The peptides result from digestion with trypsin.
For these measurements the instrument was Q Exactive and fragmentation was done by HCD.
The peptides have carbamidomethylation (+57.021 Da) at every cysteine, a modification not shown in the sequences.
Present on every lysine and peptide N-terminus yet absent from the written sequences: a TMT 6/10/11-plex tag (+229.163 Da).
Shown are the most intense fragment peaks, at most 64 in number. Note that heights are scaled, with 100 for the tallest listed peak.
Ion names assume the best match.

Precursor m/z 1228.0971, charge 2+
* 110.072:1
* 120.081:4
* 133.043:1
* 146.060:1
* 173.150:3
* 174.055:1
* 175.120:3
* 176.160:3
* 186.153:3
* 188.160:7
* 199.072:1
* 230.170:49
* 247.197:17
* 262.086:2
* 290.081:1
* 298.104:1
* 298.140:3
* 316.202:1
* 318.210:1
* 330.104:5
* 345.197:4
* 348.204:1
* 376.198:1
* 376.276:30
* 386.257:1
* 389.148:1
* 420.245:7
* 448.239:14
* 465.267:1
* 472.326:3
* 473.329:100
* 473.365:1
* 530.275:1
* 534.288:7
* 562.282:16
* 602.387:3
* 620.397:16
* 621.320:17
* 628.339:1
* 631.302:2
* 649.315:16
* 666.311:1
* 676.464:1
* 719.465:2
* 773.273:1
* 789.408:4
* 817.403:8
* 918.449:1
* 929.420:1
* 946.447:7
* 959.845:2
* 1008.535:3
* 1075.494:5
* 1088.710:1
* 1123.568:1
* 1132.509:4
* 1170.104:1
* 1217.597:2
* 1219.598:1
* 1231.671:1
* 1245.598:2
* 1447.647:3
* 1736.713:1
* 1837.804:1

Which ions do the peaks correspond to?
376.276 -> y1; 473.329 -> y2; 620.397 -> y3; 719.465 -> y4; 1008.535 -> y6; 1123.568 -> y7; 448.239 -> b1; 562.282 -> b2; 649.315 -> b3; 817.403 -> b5; 946.447 -> b6; 1075.494 -> b7; 1132.509 -> b8; 1245.598 -> b9; 1447.647 -> b11; 1736.713 -> b13; 602.387 -> y3-H2O; 631.302 -> b3-H2O; 929.420 -> b6-NH3; 420.245 -> a1; 534.288 -> a2; 621.320 -> a3; 789.408 -> a5; 918.449 -> a6; 1217.597 -> a9; 262.086 -> internal CE-CO; 290.081 -> internal CE; 298.140 -> internal PAE; 389.148 -> internal CEV; 120.081 -> immonium F; 133.043 -> immonium C(cam); 230.170 -> tag ion

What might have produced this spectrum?
W(diox)NSPAEEGLSDCEVFPK
Match probability: 90%

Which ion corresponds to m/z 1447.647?
m/z 1447.647 is b11: the first 11 residues (WNSPAEEGLSD), charge 1+.